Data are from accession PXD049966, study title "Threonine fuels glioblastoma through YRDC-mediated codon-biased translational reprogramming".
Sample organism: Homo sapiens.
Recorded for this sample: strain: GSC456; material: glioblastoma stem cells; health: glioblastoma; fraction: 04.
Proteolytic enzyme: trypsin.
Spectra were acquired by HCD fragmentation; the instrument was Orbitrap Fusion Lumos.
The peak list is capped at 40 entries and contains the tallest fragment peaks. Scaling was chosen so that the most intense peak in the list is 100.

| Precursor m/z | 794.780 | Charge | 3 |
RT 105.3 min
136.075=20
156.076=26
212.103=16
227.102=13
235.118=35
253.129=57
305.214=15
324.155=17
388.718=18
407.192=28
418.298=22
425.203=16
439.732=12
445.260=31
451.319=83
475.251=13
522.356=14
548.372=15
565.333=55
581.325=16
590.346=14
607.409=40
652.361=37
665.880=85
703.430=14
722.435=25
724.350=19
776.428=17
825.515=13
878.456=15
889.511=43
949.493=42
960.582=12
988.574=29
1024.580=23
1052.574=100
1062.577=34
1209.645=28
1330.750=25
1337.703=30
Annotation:
mz,ion
451.319,y1
607.409,y3
722.435,y4
1330.750,y10
665.880,y10++
418.298,b1
565.333,b2
776.428,b4
889.511,b5
1052.574,b6
825.515,b5-CH4SO
988.574,b6-CH4SO
1024.580,a6
212.103,internal PN
227.102,internal PE
324.155,internal PPE
425.203,internal PPET
136.075,immonium Y
305.214,cleaved tag
Candidates, best first:
1. [TMTpro]-LM[Oxidation]PNLYPPETIADGVK[TMTpro] - 99%
Modifications: a TMTpro tag on the N-terminus, oxidation on M2 and a TMTpro tag on K16 | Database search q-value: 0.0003 | Species: Homo sapiens | Neutral mass: 2381.318 Da | Residues whose order the peaks leave open: P3-N4, P7-A12, G14-V15